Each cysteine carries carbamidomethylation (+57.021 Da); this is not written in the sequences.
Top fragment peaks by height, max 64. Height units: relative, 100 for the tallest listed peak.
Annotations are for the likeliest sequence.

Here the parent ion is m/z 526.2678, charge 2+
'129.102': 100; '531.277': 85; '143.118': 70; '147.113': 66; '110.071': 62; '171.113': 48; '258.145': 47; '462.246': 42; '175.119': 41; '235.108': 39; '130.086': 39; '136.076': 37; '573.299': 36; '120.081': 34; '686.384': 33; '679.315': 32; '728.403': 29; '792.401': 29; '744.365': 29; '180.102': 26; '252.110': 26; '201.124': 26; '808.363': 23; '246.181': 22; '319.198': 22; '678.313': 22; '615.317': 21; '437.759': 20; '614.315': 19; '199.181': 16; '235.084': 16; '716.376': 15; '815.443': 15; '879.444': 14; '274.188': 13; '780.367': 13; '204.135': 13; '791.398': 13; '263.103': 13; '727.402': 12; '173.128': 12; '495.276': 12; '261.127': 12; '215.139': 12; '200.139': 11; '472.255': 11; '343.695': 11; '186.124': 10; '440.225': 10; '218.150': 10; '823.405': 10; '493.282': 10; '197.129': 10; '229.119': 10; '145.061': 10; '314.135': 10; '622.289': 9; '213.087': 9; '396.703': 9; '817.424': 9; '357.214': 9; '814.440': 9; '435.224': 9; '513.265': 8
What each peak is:
129.102,y1-H2O
130.086,y1-NH3
143.118,a2
147.113,y1
171.113,b2
186.124,y2-H2O
204.135,y2
679.315,y6-NH3
817.424,y8-CH4SO
Candidates, best first:
#1 GLANM(ox)VM(ox)VGK (confidence 90%)
Modifications: oxidation on M5 and oxidation on M7
Chemical formula: C43H78N12O14S2
Mass error: +0.8 ppm
Explained intensity: 25%
Backbone bonds with an ion: 3 of 9
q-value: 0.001
Observed mass: 1050.521 Da
Order taken from the database: G1-L2, A3-V8
Apparently also in the isolation window: SGIIM(ox)PDTAK, 2+, precursor 524.77. Ions: b2 145.061, y2 218.150, b3 258.145, y3 319.198, y5 531.277, b6 615.317, y6 678.313, y7 791.398

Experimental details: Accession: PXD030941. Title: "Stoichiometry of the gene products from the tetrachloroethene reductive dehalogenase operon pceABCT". Origin (species): Dehalobacter restrictus. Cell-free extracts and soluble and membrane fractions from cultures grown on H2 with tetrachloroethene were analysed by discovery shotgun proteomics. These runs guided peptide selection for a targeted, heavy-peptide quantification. The peptides result from digestion with trypsin. Instrument: Orbitrap Exploris 480 (fragmentation by HCD).